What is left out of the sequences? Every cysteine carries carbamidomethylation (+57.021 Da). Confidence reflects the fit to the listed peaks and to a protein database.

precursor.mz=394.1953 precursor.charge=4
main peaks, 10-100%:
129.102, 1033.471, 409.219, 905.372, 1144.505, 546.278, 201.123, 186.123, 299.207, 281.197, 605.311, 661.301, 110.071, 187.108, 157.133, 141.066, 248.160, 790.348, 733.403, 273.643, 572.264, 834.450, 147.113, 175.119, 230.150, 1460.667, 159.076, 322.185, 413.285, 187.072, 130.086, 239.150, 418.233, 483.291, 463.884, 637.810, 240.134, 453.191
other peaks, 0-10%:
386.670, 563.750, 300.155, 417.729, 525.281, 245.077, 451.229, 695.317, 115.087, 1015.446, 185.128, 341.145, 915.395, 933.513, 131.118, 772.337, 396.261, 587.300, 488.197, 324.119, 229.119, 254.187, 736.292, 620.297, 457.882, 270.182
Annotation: 175.119 -> y1, 322.185 -> y2, 409.219 -> y3, 546.278 -> y4, 273.643 -> y4 2+, 661.301 -> y5, 790.348 -> y6, 905.372 -> y7, 453.191 -> y7 2+, 1033.471 -> y8, 637.810 -> y10 2+, 695.317 -> y11 2+, 463.884 -> y11 3+, 1460.667 -> y12, 185.128 -> b2, 300.155 -> b3, 772.337 -> y6-H2O, 386.670 -> y6-H2O 2+, 1144.505 -> y9-NH3, 572.264 -> y9-H2O 2+, 157.133 -> a2, 159.076 -> internal AD-CO, 187.072 -> internal AD, 201.123 -> internal DL-CO, 229.119 -> internal DL, 245.077 -> internal DE, 488.197 -> internal KDED, 110.071 -> immonium H
Call: LADLQKDEDHSFR
Confidence: 0.99
PTMs: none; Chemical formula: C67H104N20O24; Mass error: -0.7 ppm; Explained intensity: 53%; Bond coverage: 11 of 12; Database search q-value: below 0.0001; From protein: Small ribosomal subunit protein eS1 (RPS1, A0A8S8ZXF1); Protein positions: 70-82; Observed mass: 1572.752 Da; Cleavage: one end was not made by the enzyme

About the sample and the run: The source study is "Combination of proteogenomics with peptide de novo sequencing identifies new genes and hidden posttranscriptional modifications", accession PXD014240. The biological source of the sample is Sordaria macrospora. Sample conditions: strain: R19027 (wild type); genotype: wild type; genome: PRJNA391581; material: mycelium; time: 7 days; medium: BMM liquid medium; method: trypsin digestion, pH 8. Enzymatic digestion was performed using trypsin.